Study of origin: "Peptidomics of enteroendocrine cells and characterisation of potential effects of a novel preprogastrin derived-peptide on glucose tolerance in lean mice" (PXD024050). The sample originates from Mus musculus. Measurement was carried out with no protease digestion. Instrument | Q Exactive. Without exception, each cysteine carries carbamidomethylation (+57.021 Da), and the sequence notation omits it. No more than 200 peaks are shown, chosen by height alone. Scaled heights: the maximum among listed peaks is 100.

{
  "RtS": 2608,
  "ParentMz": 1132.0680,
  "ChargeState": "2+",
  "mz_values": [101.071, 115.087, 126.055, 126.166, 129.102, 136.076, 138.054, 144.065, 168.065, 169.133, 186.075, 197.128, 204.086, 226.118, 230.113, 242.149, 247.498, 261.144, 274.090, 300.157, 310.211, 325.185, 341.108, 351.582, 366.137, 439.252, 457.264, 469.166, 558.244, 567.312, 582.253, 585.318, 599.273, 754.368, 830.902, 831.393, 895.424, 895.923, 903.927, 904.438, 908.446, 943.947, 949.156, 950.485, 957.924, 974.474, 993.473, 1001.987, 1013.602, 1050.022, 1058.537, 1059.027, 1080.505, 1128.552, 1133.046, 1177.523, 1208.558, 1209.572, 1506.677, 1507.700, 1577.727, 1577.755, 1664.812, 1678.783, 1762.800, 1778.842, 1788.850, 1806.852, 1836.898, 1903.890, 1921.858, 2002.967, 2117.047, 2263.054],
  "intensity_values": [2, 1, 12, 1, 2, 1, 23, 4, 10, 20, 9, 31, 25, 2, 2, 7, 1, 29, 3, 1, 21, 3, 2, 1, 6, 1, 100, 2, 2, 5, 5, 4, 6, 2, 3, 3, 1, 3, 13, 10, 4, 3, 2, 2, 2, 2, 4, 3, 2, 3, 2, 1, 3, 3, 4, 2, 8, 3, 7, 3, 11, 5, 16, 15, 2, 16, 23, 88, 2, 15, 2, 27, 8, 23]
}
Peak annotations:
261.14	y2 +LE
457.26	y4 +PV
585.32	y5 +Q
1664.81	y15
300.16	b3 +GEI
599.27	b6 +QGN
1577.76	b15
1678.78	b16 +T
1806.85	b17 +Q
903.93	b17++
1903.89	b18 +P
2002.97	b19 +V
1001.99	b19++
1058.54	b20++ +L
439.25	y4-H2O
567.31	y5-H2O
582.25	b6-NH3
830.90	b16-H2O++
831.39	b16-NH3++
1788.85	b17-H2O
895.42	b17-NH3++
943.95	b18-NH3++
993.47	b19-NH3++
1050.02	b20-NH3++
1778.84	a17
169.13	int. PV-CO
197.13	int. PV
226.12	int. QP
230.11	int. TQ
242.15	int. IQ
310.21	int. PVL
325.19	int. QPV
101.07	imm Q
Peptide: GEIQGNPPRPETTEATQPVLE
Certainty: 0.90
Elemental formula: C96H155N27O36; Theoretical neutral mass: 2262.1128 Da; Precursor error: +3.8 ppm; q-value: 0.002; Source protein: Calcium-activated chloride channel regulator 4A (Clca4a, Q6Q473); Residues: 709-729; Measured neutral mass: 2262.121 Da